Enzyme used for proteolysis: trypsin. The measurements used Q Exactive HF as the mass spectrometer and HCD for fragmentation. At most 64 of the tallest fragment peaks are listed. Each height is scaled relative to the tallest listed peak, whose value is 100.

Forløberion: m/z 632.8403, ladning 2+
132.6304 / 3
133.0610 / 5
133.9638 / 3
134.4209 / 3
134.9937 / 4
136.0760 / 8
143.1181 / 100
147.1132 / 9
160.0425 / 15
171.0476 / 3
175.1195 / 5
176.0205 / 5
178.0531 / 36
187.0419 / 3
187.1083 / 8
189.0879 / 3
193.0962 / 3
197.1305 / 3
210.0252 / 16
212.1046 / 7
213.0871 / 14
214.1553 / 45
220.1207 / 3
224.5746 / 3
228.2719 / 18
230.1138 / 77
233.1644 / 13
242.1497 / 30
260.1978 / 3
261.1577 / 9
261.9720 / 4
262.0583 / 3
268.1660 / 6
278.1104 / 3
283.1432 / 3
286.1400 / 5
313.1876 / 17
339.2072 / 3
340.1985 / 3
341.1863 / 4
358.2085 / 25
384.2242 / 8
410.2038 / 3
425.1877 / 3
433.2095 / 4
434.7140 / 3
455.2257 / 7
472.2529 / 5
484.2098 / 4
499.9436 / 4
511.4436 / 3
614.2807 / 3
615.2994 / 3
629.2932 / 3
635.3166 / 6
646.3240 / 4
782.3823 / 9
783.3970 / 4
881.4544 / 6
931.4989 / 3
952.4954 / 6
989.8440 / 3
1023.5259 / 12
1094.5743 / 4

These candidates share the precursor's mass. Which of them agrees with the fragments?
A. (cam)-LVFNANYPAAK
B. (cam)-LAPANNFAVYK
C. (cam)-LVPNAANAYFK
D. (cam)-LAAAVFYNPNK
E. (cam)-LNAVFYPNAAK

Selected: D, (cam)-LAAAVFYNPNK.

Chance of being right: 90%
Interpreted peaks: 147.1132 y1, 261.1577 y2, 358.2085 y3, 472.2529 y4, 635.3166 y5, 782.3823 y6, 881.4544 y7, 952.4954 y8, 1023.5259 y9, 1094.5743 y10, 242.1497 b2, 313.1876 b3, 384.2242 b4, 340.1985 y3-H2O, 341.1863 y3-NH3, 455.2257 y4-NH3, 143.1181 a1, 214.1553 a2, 212.1046 internal NP, 136.0760 imm(Y)